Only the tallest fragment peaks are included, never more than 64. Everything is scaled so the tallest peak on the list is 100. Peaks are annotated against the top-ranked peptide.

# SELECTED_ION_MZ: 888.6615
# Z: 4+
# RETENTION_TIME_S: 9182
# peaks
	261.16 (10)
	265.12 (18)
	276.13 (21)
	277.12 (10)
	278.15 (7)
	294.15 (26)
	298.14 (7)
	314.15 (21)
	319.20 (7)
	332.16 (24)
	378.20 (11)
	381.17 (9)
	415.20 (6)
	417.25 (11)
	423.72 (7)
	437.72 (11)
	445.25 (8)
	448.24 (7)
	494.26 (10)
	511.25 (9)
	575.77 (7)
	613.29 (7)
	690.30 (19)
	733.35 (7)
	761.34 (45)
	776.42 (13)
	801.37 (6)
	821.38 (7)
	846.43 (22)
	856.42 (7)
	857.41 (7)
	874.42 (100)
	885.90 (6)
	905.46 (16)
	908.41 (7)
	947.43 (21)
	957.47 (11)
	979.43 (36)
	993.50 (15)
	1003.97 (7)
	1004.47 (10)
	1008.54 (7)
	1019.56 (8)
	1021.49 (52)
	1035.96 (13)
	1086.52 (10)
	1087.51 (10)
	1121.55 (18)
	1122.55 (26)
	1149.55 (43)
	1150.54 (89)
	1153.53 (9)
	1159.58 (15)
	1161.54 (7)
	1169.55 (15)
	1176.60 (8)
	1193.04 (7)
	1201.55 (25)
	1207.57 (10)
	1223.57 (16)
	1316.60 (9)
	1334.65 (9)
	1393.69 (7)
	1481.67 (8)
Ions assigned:
261.16  internal LF
276.13  internal FQ
294.15  y2
298.14  internal PEA
314.15  internal PSF-H2O
332.16  internal PSF
381.17  b6(2+)
437.72  b7(2+)
445.25  internal PSFL
494.26  y4
511.25  b8(2+)
690.30  b5
733.35  a6
761.34  b6
801.37  y21(3+)
846.43  a7
856.42  y7
874.42  b7
947.43  y17-CH4SO(2+)
957.47  y8
979.43  y17(2+)
993.50  a8
1003.97  y18-CH4SO(2+)
1004.47  b8-NH3
1021.49  b8
1035.96  y18(2+)
1086.52  y9
1149.55  b9
1159.58  y10-CH4SO
1169.55  y21-CH4SO(2+)
1193.04  y21-NH3(2+)
1201.55  y21(2+)
1223.57  y10
1393.69  y12
Likeliest peptide: FRC(cam)PEALFQPSFLGMESC(cam)GIHETTFNSIM(ox)K at M+1, probability 0.70; else FRC(cam)PEALFQ(deam)PSFLGMESC(cam)GIHETTFNSIM(ox)K, probability 0.20

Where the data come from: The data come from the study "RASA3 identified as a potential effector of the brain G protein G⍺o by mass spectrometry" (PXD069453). Source organism: Mus musculus. Sample details: material: whole brain lysate immunoprecipitate; treatment: anti-Gαo IP, GDP; dose: 100 µM nucleotide; extract: gel plug in-gel tryptic digest. Proteins were digested with trypsin. MS/MS acquired on Q Exactive Plus.